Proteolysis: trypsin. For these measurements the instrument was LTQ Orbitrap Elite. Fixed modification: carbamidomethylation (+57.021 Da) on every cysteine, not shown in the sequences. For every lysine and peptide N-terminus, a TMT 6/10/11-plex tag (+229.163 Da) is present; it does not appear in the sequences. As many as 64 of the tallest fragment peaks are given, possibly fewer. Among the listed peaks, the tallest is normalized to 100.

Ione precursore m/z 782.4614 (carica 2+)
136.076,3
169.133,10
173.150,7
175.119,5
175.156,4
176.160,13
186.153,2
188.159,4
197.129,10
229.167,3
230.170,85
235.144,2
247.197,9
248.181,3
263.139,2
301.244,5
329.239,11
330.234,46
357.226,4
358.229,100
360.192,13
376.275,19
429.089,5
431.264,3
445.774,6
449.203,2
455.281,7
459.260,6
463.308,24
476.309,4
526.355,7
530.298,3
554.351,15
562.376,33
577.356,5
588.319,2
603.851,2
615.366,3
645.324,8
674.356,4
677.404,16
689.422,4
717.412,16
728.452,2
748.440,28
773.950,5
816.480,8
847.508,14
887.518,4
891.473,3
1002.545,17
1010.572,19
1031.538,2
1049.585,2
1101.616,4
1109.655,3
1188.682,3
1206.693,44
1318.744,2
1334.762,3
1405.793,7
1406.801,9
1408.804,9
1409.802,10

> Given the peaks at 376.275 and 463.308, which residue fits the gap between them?
Taking the difference yields 87.033, in agreement with serine (S), residue mass 87.032.

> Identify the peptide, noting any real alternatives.
QPVYVADVSK
Chance of being right: 0.99

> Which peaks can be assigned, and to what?
136.076 (imm. Y); 169.133 (int(PV-CO)); 197.129 (int(PV)); 230.170 (tag ion); 235.144 (int(VY-CO)); 263.139 (int(VY)); 330.234 (a1); 358.229 (b1); 360.192 (int(PVY)); 376.275 (y1); 449.203 (int(YVAD)); 455.281 (b2); 459.260 (int(PVYV)); 463.308 (y2); 526.355 (a3); 530.298 (int(PVYVA)); 554.351 (b3); 562.376 (y3); 603.851 (y9++); 645.324 (int(PVYVAD)); 677.404 (y4); 689.422 (a4); 717.412 (b4); 748.440 (y5); 773.950 (p-NH3++); 816.480 (b5); 847.508 (y6); 887.518 (b6); 1002.545 (b7); 1010.572 (y7); 1101.616 (b8); 1188.682 (y9-H2O); 1206.693 (y9)